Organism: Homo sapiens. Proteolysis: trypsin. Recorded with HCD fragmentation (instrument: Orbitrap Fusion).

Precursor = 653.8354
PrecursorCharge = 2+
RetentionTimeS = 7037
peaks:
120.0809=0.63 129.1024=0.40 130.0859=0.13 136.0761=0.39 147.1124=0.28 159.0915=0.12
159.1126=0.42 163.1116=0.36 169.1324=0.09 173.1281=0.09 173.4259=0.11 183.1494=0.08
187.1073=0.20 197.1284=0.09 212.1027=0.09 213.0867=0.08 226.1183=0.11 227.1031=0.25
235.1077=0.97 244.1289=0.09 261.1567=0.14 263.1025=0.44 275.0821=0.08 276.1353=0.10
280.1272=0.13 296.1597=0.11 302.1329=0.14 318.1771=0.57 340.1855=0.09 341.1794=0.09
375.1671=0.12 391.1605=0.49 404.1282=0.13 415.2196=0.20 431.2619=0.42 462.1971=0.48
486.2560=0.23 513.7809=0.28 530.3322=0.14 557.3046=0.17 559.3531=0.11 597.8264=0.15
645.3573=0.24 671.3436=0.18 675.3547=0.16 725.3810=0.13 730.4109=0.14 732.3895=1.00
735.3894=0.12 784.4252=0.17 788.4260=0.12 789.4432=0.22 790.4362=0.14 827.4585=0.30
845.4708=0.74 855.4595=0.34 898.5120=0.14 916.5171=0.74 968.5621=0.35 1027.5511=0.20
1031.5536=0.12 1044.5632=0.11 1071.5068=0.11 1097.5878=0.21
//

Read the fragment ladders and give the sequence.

From precursor m/z 653.8354 and charge 2+, the neutral mass comes to 1305.656 Da.

From the C-terminus, the y series, with water plus one proton (19.018) as its origin:
y1 147.1124: +128.0946 = K
y2 261.1567: +114.0443 = N
y3 318.1771: +57.0204 = G
y4 431.2619: +113.0848 = L/I
y5 530.3322: +99.0703 = V
y6 645.3573: +115.0251 = D
y7 732.3895: +87.0322 = S
y8 845.4708: +113.0813 = L/I
y9 916.5171: +71.0463 = A
y10 1044.5632: +128.0461 = Q
What remains between the final y ion and the whole peptide (MH+)? 262.10 = tentatively D + F, or M + M, order unknown

b series read N-terminus first; origin at a proton (1.007):
b2 263.1025: +262.0952 = tentatively D + F, or M + M, order unknown
b3 391.1605: +128.0580 = Q
b4 462.1971: +71.0366 = A

Combined: {262.0952}QALSDVLGNK. These steps give only the mass of each gap. Any L could be I.

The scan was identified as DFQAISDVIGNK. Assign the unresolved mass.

- DF: calculated 262.095, observed 262.0952
The whole peptide comes to 1305.656 Da, against 1305.656 measured.

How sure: 0.99
What each peak is: imm(F) at 120.08; y1-H2O at 129.10; y1-NH3 at 130.09; y1 at 147.11; a2 at 235.11; y2-NH3 at 244.13; y2 at 261.16; b2 at 263.10; internal FQ at 276.14; internal SDV at 302.13; y3 at 318.18; b3 at 391.16; internal ISDV at 415.22; y4 at 431.26; b4 at 462.20; y10-H2O++ at 513.78; y5 at 530.33; y6 at 645.36; y7 at 732.39; y8-H2O at 827.46; y8 at 845.47; y9 at 916.52; y10-NH3 at 1027.55; y10 at 1044.56